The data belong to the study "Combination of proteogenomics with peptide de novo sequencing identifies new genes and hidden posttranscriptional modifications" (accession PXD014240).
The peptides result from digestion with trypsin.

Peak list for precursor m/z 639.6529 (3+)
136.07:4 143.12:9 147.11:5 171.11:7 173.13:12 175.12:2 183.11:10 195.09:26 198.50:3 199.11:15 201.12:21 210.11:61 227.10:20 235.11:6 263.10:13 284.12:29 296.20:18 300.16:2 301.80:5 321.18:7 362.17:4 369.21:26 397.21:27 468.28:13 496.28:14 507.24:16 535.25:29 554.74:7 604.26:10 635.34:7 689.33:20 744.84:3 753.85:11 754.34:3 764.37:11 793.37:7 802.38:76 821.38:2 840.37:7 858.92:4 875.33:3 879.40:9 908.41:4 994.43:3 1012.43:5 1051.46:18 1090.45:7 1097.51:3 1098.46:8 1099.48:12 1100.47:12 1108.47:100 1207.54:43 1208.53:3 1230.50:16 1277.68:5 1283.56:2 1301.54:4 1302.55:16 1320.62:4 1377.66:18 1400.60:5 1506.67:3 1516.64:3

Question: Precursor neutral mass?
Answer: Neutral mass = 3 × (m/z − 1.00728) = 1915.937 Da.

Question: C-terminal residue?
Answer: K, that is, lysine.

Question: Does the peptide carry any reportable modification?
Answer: The answer is no.

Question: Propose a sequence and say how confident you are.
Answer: ISIPEGLVGGDDEKGESSK
Confidence: confident

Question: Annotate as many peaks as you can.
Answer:
- internal GL-CO, 143.12
- y1, 147.11
- internal GL, 171.11
- a2, 173.13
- b2-H2O, 183.11
- internal PE-CO, 199.11
- b2, 201.12
- internal PE, 227.10
- internal PEG, 284.12
- b3-H2O, 296.20
- internal EGL, 300.16
- y3, 321.18
- internal IPEG, 397.21
- internal PEGLV, 496.28
- y5, 507.24
- y16+++, 535.25
- y11++, 554.74
- y6, 635.34
- y14++, 689.33
- y15-H2O++, 744.84
- y15++, 753.85
- y7, 764.37
- y16-H2O++, 793.37
- y16++, 802.38
- y17++, 858.92
- y8, 879.40
- y9, 994.43
- y10, 1051.46
- y11-H2O, 1090.45
- y11, 1108.47
- y12, 1207.54
- y13, 1320.62
- y14, 1377.66